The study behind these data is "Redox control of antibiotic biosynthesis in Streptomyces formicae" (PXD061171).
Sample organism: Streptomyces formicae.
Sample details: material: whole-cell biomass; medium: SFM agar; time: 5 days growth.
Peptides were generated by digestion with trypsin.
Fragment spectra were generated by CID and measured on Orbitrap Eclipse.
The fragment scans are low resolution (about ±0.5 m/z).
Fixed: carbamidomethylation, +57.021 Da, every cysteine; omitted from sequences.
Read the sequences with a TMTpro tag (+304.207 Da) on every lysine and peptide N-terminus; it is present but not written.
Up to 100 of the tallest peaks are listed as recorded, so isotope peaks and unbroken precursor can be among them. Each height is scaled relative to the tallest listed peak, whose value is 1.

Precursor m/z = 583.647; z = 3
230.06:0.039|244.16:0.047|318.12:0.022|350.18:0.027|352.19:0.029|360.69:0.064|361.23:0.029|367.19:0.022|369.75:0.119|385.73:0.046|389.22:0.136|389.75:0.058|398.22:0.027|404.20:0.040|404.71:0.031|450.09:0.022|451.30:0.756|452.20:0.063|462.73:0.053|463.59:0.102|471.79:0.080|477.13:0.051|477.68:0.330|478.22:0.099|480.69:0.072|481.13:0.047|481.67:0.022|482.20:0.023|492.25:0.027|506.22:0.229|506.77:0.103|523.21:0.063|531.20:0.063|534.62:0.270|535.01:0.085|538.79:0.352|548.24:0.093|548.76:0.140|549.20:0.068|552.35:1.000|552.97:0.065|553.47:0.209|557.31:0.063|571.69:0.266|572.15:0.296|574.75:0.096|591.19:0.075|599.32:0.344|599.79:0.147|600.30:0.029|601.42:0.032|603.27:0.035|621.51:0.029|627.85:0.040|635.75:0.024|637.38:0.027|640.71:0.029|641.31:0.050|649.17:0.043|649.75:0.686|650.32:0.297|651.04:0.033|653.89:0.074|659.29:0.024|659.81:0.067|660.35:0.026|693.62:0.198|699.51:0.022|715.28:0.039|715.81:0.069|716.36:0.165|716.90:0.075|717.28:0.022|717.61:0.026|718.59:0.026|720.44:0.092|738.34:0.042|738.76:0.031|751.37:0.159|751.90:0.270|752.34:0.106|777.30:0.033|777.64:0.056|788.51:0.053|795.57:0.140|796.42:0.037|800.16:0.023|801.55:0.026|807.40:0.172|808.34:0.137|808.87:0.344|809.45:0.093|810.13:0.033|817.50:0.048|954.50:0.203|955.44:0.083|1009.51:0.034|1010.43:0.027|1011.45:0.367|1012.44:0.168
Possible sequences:
* MQENFGWTK [0.99]
PTMs: only the fixed ones; Chemical formula: C67[13C]14H123N15[15N]4O21S; Calculated mass: 1747.9213 Da; Backbone bonds with an ion: 5 of 8; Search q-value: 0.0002; Protein match: Bacterioferritin (KY5_2097, A0A291Q6J8); Position in protein: 31-39; Protein's organism: Streptomyces formicae
Ion assignments: 369.75 y3++, 389.22 y4-H2O++, 398.22 y4++, 451.30 y1+, 452.20 y1+ 13C, 471.79 y5++, 477.68 b5++, 506.22 b6++, 552.35 y2+, 599.32 b7++, 649.75 b8++, 720.44 y3-H2O+, 795.57 y4+, 796.42 y4+ 13C, 807.40 b4+, 954.50 b5+, 955.44 b5+ 13C, 1011.45 b6+, 1012.44 b6+ 13C